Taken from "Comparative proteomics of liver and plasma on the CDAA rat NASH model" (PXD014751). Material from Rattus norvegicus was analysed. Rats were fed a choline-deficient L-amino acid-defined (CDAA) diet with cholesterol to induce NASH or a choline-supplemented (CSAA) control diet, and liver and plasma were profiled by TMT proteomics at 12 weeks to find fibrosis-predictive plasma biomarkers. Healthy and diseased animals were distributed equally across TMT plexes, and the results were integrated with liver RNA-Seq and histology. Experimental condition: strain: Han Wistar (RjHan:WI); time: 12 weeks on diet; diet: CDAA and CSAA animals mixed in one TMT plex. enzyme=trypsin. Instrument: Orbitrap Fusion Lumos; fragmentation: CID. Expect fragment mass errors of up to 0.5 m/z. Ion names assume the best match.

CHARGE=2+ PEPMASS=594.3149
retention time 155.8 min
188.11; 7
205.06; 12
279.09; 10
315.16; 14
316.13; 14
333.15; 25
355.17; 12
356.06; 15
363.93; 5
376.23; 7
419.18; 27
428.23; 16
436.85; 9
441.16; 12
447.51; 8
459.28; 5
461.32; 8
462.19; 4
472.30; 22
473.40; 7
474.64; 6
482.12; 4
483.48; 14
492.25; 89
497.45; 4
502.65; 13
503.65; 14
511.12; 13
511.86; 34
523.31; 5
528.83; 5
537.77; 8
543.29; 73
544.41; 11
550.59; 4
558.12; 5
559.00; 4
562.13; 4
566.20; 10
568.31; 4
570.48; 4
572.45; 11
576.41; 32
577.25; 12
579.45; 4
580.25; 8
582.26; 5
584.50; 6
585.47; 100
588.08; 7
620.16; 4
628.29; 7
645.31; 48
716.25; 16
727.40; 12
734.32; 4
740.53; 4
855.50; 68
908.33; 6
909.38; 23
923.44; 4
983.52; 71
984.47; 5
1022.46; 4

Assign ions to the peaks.
205.06 (y_1), 315.16 (y_2-H2O or a_1), 333.15 (y_2), 461.32 (y_3), 472.30 (b_2), 473.40 (b_2 isotope), 543.29 (b_3), 544.41 (b_3 isotope), 585.47 (prec-H2O^2), 628.29 (y_5-NH3), 645.31 (y_5), 716.25 (y_6), 727.40 (b_5), 855.50 (b_6), 983.52 (b_7), 984.47 (b_7 isotope)

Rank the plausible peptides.
(tmt)-LEAPSQQW
Chance of being right: 98%

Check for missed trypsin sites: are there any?
No.

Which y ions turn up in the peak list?
y1, y2, y3, y5 and y6.

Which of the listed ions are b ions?
b2, b3, b5, b6 and b7.